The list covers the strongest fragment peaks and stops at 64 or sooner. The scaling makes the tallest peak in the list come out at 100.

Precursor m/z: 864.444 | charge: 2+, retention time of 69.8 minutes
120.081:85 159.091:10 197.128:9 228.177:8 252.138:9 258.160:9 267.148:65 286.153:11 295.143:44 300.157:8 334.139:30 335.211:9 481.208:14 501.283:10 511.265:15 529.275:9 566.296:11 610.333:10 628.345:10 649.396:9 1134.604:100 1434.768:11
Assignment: FFADLPSATEIEFLK
Chance of being right: 0.90
Theoretical neutral mass: 1726.8818 Da | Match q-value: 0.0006 | Protein: TraB superfamily protein (CCNA_02312, A0A0H3CA42) | Location: 183-197 | Taxon: Caulobacter vibrioides | Measured neutral mass: 1726.873 Da | Order taken from the database: A3-D4, P6-E10, I11-K15
Peak identities:
120.081 imm F
267.148 a2
295.143 b2
300.157 int(ADL)
334.139 int(FAD)
481.208 b4
649.396 y5
1134.604 y10

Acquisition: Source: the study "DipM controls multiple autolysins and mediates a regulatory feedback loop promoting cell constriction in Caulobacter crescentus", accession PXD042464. The sample derives from Caulobacter vibrioides. The sample: strain: NA1000 derivative; material: cells; extract: anti-FLAG co-immunoprecipitation after formaldehyde crosslinking. Protein cleavage by trypsin. Mass spectrometer Q Exactive Plus, fragmentation HCD.